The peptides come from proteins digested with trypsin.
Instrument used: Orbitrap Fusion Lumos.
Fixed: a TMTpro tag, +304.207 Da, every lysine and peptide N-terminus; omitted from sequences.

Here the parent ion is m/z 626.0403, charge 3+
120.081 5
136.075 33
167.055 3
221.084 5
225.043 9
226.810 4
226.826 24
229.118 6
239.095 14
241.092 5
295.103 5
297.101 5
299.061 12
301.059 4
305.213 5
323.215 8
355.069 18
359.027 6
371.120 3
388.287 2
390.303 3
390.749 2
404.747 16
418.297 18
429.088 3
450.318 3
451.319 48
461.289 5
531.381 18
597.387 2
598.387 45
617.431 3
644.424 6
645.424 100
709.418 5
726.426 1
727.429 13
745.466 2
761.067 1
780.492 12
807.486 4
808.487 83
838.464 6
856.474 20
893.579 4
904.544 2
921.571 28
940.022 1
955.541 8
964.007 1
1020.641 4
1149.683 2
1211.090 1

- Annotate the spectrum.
  y1 451.319 | y2 598.387 | y3 727.429 | y4 856.474 | y5 955.541 | b1 418.297 | b2 531.381 | b3 645.424 | b4 808.487 | b5 921.571 | b6 1020.641 | b7 1149.683 | y3-H2O 709.418 | y4-H2O 838.464 | b5-NH3 904.544 | a1 390.303 | a3 617.431 | a4 780.492 | a5 893.579 | internal VE 229.118 | immonium F 120.081 | immonium Y 136.075 | intact tag 305.213

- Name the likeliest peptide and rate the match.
  LINYLVEEFK
Posterior probability: 0.99

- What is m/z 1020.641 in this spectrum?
  m/z 1020.641 represents b6, namely the first 6 residues (LINYLV), charge 1+.

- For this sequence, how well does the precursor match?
  Theory gives m/z 626.0407; the error is then -0.6 ppm.

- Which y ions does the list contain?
  y1, y2, y3, y4 and y5.

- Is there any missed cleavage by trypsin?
  Missed cleavages: none.